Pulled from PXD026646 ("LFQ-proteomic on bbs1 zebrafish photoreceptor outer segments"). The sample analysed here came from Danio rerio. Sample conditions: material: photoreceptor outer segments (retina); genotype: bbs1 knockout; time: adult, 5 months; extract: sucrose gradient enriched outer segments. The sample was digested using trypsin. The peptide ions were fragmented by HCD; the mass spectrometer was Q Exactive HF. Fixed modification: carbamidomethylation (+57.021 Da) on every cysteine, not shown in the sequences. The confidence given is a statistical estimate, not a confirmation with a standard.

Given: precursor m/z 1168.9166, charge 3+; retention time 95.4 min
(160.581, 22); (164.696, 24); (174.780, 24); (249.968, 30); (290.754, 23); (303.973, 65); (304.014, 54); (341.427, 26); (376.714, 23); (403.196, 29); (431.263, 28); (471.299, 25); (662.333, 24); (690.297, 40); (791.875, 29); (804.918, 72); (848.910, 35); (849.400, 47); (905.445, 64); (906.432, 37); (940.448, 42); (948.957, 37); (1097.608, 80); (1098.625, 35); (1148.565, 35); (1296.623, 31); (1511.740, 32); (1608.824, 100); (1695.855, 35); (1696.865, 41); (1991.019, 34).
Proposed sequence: FNGGGHINHTIFWTNLSPNGGGEPQGELLEAIK
Reliability: uncertain
Peak labels:
  662.333 y13-17(2+)
  791.875 b14(2+)
  804.918 y16(2+)
  848.910 b15(2+)
  905.445 b16(2+)
  940.448 b17-17(2+)
  948.957 b17(2+)
  1097.608 y10
  1148.565 b11
  1511.740 y15
  1608.824 y16
  1695.855 y17
  1696.865 y17 M+1